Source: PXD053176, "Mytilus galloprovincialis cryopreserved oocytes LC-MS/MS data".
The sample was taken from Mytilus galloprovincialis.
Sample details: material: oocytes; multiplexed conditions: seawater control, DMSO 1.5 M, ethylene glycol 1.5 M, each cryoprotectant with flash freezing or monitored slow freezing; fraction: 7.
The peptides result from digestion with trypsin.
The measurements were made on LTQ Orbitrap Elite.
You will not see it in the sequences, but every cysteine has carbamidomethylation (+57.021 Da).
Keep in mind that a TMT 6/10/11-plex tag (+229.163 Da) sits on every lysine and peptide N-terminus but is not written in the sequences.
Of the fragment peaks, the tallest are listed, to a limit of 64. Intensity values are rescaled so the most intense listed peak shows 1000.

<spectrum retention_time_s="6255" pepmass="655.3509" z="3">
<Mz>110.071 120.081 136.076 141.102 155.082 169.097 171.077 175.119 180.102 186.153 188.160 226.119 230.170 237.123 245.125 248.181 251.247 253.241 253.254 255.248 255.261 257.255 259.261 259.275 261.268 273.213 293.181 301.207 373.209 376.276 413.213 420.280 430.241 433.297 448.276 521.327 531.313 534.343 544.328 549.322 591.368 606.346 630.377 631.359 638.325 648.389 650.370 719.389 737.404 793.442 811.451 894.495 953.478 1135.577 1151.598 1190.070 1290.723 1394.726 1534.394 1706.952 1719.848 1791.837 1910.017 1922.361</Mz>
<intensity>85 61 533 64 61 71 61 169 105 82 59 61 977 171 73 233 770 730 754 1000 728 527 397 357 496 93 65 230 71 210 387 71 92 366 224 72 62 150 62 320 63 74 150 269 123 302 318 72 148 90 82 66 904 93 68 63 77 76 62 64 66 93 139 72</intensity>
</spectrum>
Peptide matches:
1. AFTTSTDVTYNTGK	secure, 99%
Mods: only the fixed ones; Error: +0.2 ppm; Matched intensity: 40%; Cleavages seen: 11 of 13; Neutral mass: 1963.031 Da; Residues the ladder does not order: T6-D7, V8-T9
Fragment matches:
m/z 376.28: y1
m/z 433.30: y2
m/z 534.34: y3
m/z 648.39: y4
m/z 811.45: y5
m/z 301.21: b1
m/z 448.28: b2
m/z 549.32: b3
m/z 650.37: b4
m/z 737.40: b5
m/z 953.48: b7
m/z 630.38: y4-18
m/z 631.36: y4-17
m/z 793.44: y5-18
m/z 894.50: y6-18
m/z 531.31: b3-18
m/z 719.39: b5-18
m/z 1135.58: b9-18
m/z 273.21: a1
m/z 420.28: a2
m/z 521.33: a3
m/z 120.08: F immonium
m/z 136.08: Y immonium
m/z 230.17: cleaved tag